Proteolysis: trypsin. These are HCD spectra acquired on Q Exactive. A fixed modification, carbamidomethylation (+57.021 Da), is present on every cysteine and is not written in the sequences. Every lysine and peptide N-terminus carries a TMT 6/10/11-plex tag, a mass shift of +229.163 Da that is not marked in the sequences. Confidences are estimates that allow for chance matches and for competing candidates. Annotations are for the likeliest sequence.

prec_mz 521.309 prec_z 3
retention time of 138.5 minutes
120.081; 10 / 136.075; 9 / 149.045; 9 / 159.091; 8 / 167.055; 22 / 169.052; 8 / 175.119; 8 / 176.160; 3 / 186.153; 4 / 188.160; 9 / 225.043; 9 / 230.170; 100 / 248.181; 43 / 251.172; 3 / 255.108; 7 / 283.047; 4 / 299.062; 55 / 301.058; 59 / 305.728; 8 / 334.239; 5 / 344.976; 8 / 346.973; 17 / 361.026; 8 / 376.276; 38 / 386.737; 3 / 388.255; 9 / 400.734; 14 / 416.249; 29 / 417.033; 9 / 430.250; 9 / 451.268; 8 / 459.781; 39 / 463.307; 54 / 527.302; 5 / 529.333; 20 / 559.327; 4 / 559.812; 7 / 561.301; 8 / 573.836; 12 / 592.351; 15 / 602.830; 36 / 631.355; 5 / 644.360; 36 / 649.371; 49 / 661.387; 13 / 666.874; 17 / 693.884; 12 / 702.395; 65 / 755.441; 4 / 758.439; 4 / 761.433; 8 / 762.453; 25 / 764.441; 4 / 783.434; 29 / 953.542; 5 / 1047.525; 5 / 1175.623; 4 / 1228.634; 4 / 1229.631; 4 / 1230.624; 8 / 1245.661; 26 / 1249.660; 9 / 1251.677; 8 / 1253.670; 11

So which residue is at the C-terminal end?
Lysine, written K.

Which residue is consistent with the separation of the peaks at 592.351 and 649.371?
Between the peaks lies a gap of 57.020, matching glycine (G), for which the residue mass is 57.021.

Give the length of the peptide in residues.
Residues: 9.

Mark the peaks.
376.276 = y1, 463.307 = y2, 592.351 = y3, 649.371 = y4, 762.453 = y5, 459.781 = y6(2+), 573.836 = y8(2+), 416.249 = b1, 529.333 = b2, 644.360 = b3, 400.734 = b4(2+), 631.355 = y4-H2O, 451.268 = y6-NH3(2+), 783.434 = b4-NH3, 953.542 = b6-NH3, 388.255 = a1, 159.091 = immonium W, 230.170 = whole tag

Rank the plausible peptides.
  WLDRLGESK, probability 0.99

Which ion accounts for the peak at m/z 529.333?
The peak at m/z 529.333 comes from b2, that is, the first 2 residues (WL), charge 1+.

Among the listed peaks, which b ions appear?
b1, b2, b3 and b4.

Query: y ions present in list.
y1, y2, y3, y4, y5, y6 and y8.